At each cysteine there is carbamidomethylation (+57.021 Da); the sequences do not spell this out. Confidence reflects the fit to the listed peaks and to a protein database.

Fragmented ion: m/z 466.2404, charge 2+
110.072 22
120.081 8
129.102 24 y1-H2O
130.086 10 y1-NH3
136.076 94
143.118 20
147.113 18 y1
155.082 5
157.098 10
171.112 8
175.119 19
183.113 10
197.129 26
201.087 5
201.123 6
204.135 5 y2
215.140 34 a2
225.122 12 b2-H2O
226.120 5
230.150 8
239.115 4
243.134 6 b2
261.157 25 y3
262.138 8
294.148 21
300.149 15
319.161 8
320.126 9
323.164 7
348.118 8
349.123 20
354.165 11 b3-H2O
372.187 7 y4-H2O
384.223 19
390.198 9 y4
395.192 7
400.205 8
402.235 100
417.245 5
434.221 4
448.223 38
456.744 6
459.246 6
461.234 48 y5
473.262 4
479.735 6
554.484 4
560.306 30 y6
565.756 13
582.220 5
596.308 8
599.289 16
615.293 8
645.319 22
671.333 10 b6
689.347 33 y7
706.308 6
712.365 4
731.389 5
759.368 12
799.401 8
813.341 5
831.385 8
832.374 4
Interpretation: ELEVAEGGK, probability 99%
Elemental formula: C39H66N10O16
Bond coverage: 7 of 8
Protein: Hsp90 co-chaperone Cdc37 (CDC37, Q16543)
Neutral mass: 930.466 Da
Order not fixed by the main ion series: E1-L2

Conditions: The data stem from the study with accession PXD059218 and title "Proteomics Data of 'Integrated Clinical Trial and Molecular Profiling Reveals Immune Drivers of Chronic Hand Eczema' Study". The sample originates from Homo sapiens. Sample conditions: material: skin. Proteolysis was carried out with trypsin. The peptide ions were fragmented by HCD; the mass spectrometer was Orbitrap Exploris 480.